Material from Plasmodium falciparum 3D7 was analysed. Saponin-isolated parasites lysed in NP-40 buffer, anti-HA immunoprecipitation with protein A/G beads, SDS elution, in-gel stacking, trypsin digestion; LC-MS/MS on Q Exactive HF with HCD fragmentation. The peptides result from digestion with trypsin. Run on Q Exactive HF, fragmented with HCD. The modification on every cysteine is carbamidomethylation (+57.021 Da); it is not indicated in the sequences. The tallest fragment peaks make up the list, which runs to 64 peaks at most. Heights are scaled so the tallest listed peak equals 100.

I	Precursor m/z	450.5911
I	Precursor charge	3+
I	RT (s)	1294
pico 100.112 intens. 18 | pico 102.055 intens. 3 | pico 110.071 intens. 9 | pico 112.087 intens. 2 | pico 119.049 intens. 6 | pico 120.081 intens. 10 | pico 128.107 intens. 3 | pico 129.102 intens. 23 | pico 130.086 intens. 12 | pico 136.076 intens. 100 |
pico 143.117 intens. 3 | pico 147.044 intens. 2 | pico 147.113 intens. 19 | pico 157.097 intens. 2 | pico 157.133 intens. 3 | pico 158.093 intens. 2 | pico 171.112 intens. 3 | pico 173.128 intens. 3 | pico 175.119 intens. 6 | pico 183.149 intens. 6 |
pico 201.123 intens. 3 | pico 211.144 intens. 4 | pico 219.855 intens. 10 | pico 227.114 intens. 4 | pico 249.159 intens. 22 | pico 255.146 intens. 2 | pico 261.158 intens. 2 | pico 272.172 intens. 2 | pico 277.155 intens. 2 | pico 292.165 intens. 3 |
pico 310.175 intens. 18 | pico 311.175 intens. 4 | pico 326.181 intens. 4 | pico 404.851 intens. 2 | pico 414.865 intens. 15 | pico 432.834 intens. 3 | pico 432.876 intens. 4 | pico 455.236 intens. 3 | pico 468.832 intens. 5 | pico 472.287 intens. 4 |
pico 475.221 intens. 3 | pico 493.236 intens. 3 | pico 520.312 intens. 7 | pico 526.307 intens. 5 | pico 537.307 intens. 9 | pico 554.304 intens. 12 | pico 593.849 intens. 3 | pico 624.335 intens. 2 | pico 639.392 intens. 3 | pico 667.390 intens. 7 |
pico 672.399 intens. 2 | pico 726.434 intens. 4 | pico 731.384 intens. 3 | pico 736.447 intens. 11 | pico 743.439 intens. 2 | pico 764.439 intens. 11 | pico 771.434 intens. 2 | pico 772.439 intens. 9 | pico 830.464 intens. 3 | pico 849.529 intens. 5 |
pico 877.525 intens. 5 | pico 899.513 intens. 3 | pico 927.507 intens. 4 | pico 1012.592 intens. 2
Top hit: YISRPNVPIYK
Probability: 0.99
Modified residues: none
Calculated monoisotopic mass: 1348.7503 Da
Error: +0.9 ppm
Matched intensity: 53%
Bond coverage: 7 of 10
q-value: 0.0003
Protein: Multidrug resistance protein 1 (PF3D7_0523000, Q7K6A5)
Residues: 1135-1145
Observed mass: 1348.751 Da
Stretches of unproven order: S3-N6
Peak annotations: 112.087 (imm R-NH3); 129.102 (y1-H2O); 130.086 (y1-NH3); 136.076 (imm Y); 147.113 (y1); 173.128 (int(IS-CO)); 183.149 (int(PI-CO)); 201.123 (int(IS)); 211.144 (int(PI)); 249.159 (a2); 277.155 (b2); 292.165 (y2-H2O); 310.175 (y2); 455.236 (int(SRPN)); 520.312 (y4); 537.307 (y9(2+)); 593.849 (y10(2+)); 731.384 (b6); 899.513 (a8); 927.507 (b8)